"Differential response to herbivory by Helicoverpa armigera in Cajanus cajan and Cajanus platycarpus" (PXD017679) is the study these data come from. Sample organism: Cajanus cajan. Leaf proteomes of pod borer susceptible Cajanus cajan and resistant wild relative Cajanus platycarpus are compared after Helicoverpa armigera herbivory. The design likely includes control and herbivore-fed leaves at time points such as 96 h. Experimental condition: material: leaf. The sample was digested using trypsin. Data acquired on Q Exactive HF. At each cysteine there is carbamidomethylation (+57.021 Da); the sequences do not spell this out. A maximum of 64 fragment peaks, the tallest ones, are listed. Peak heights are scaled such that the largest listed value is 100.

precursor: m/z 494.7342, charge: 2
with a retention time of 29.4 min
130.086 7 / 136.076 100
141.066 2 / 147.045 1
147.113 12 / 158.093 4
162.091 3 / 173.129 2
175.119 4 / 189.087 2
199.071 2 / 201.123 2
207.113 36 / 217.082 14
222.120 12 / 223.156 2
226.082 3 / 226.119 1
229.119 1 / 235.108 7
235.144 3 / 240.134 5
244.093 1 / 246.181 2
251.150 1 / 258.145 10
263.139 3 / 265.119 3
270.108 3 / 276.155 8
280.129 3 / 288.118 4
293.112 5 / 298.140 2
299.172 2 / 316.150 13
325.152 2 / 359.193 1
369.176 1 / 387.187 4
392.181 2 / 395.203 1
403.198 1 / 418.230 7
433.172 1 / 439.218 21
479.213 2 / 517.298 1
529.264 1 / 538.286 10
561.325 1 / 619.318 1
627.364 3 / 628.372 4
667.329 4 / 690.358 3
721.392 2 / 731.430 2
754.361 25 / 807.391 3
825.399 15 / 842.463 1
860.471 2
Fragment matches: 147.113: y1 | 276.155: y2 | 439.218: y3 | 538.286: y4 | 667.329: y5 | 754.361: y6 | 825.399: y7 | 235.108: b2 | 130.086: y1-NH3 | 258.145: y2-H2O | 807.391: y7-H2O | 433.172: b4-H2O | 207.113: a2 | 189.087: SE-CO internal | 199.071: SE-H2O internal | 201.123: EV-CO internal | 217.082: SE internal | 229.119: EV internal | 235.144: VY-CO internal | 263.139: VY internal | 265.119: YE-CO internal | 270.108: ASE-H2O internal | 288.118: ASE internal | 293.112: YE internal | 298.140: SEV-H2O internal | 316.150: SEV internal | 387.187: ASEV internal | 392.181: EVY internal | 479.213: SEVY internal | 136.076: imm(Y)
ID: YASEVYEK - secure
Molecular formula: C45H65N9O16
Monoisotopic mass: 987.4549 Da
Matched intensity: 80%
Cleavages seen: 7 of 7
Order taken from the database: none
Probably mixed in: KEGIVSEVK/2 at m/z 494.79, with 246.181: y2 | 561.325: y5 | 731.430: y7 | 842.463: b8 | 860.471: y8